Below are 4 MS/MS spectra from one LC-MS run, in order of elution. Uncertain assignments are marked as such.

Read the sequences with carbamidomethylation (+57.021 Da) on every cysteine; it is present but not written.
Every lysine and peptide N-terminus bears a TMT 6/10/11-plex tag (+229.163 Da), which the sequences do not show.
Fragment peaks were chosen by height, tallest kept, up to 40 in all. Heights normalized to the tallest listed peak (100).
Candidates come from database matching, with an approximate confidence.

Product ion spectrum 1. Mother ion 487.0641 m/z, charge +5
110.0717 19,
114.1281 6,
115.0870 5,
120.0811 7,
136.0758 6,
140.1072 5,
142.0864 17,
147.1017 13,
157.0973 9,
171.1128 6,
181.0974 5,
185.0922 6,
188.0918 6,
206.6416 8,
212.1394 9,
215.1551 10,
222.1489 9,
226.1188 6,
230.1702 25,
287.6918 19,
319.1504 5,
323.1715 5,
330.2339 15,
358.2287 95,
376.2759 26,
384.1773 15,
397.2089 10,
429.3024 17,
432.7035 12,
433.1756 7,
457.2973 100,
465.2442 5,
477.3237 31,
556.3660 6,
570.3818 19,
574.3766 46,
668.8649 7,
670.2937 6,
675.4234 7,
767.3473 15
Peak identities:
H immonium 110.0717
F immonium 120.0811
PS-CO internal 157.0973
PS internal 185.0922
PQ internal 226.1188
whole tag 230.1702
y3++ 287.6918
PPQ internal 323.1715
a1+ 330.2339
b1+ 358.2287
y1+ 376.2759
a2+ 429.3024
b2+ 457.2973
y2+ 477.3237
y3-H2O+ 556.3660
b3+ 570.3818
y3+ 574.3766
b11-H3PO4++ 668.8649
y4+ 675.4234
ID: QVLPSGASHFT(ph)PPQTPTK
Est. probability: 0.55
Alternative assignments: QVLPSGAS(ph)HFTPPQTPTK [0.25]; QVLPS(ph)GASHFTPPQTPTK [0.10]
Organism: Mus musculus

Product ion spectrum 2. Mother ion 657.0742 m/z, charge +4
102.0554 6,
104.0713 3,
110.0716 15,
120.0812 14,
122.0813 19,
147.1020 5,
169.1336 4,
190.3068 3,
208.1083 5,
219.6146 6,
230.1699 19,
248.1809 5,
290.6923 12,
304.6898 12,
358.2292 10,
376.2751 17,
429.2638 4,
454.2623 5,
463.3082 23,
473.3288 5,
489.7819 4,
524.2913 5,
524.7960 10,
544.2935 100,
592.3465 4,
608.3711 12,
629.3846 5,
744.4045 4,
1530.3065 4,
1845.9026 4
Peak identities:
E immonium 102.0554
H immonium 110.0716
whole tag 230.1699
b3++ 304.6898
b1+ 358.2292
y1+ 376.2751
b6++ 454.2623
y2+ 463.3082
b7++ 489.7819
b8-H3PO4++ 524.2913
y3+ 592.3465
b3+ 608.3711
ID: QLHIEGAS(ph)LELSDDDTESK
Est. probability: 0.75
Alternative assignments: QLHIEGASLELS(ph)DDDTESK [0.10]
Organism: Mus musculus

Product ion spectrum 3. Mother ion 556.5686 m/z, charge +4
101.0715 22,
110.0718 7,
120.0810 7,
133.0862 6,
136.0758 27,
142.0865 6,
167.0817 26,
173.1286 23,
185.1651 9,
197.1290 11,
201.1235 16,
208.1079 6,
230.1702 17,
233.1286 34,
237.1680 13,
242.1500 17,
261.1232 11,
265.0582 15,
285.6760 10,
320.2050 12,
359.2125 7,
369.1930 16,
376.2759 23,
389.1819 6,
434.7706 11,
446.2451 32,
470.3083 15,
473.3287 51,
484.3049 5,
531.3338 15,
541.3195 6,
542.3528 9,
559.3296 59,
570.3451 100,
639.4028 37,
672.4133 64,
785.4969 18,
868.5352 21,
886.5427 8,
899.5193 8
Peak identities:
Q immonium 101.0715
Y immonium 136.0758
SI-CO internal 173.1286
SI internal 201.1235
whole tag 230.1702
PY-CO internal 233.1286
y2++ 237.1680
IQ internal 242.1500
PY internal 261.1232
PS(ph) internal 265.0582
y4-H3PO4++ 320.2050
b1+ 359.2125
y4++ 369.1930
y1+ 376.2759
QPY internal 389.1819
b2+ 446.2451
y2+ 473.3287
a3+ 531.3338
b3-H2O+ 541.3195
y3-H3PO4+ 542.3528
b3+ 559.3296
y4-H3PO4+ 639.4028
b4+ 672.4133
b5+ 785.4969
b6-H2O+ 868.5352
b6+ 886.5427
y6-H3PO4+ 899.5193
ID: ESILLTVIQPYPS(ph)PK
Est. probability: 0.99
Organism: Mus musculus

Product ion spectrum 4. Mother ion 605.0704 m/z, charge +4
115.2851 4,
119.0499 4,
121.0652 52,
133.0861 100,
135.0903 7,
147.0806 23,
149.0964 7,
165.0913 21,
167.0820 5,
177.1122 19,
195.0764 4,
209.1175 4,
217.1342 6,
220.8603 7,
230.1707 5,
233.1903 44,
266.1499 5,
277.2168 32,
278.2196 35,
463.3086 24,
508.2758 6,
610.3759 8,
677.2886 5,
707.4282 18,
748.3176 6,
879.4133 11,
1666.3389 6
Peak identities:
whole tag 230.1707
y2+ 463.3086
y3+ 610.3759
b4-H2O+ 677.2886
y4+ 707.4282
b5-H2O+ 748.3176
b6+ 879.4133
ID: S(ph)PNSAILLS(ph)PVEIPFSK
Est. probability: 0.45
Alternative assignments: S(ph)PNS(ph)AILLSPVEIPFSK [0.40]
Organism: Mus musculus

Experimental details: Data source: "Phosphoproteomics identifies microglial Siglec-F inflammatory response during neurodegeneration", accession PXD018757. The sample material stems from Mus musculus. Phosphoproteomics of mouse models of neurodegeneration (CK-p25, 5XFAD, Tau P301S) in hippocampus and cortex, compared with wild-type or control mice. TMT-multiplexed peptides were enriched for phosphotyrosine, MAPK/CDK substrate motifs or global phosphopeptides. Sample details: method: TMT labelled, phosphopeptide enrichment, LC-MS/MS. The sample was digested using trypsin. These are HCD spectra.